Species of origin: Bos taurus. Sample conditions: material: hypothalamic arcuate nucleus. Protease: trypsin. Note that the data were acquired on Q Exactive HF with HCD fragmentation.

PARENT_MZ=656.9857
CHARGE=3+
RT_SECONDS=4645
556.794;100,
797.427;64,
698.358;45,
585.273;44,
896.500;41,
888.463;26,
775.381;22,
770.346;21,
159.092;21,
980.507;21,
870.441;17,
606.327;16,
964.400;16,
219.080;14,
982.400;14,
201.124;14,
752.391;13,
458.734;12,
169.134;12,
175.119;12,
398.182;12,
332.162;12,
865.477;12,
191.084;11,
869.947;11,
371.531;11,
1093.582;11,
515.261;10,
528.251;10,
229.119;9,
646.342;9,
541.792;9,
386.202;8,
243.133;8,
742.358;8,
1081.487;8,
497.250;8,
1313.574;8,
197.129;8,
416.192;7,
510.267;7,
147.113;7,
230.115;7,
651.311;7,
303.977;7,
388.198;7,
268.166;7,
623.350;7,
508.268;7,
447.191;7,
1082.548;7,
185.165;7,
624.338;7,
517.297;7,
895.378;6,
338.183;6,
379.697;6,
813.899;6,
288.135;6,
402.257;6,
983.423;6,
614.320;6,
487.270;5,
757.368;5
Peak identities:
ion	m/z
y1 +K	147.113
y4 +LEQ	517.297
y5 +E	646.342
y6 +E	775.381
y6++	388.198
y7 +L	888.463
b3 +HSL	338.183
b6 +PTD	651.311
b8 +ED	895.378
b9 +S	982.400
b10 +V	1081.487
y3-H2O	386.202
y6-H2O	757.368
b9-H2O	964.400
Match: HSLPTDEDSVLEELEQK
Estimated probability: 99%
Elemental formula: C83H133N21O34
Theoretical neutral mass: 1967.9324 Da
Error: +1.5 ppm
Share of listed intensity explained: 17%
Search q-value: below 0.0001
Measured neutral mass: 1967.935 Da
Apparently also in the isolation window: M(ox)ALDIEIATYR (2+, m/z 656.33): y1 175.119, b2 219.080, b3 332.162, b4 447.191, y4 510.267, y5 623.350, y6 752.391, y7 865.477, y8 980.507, y9 1093.582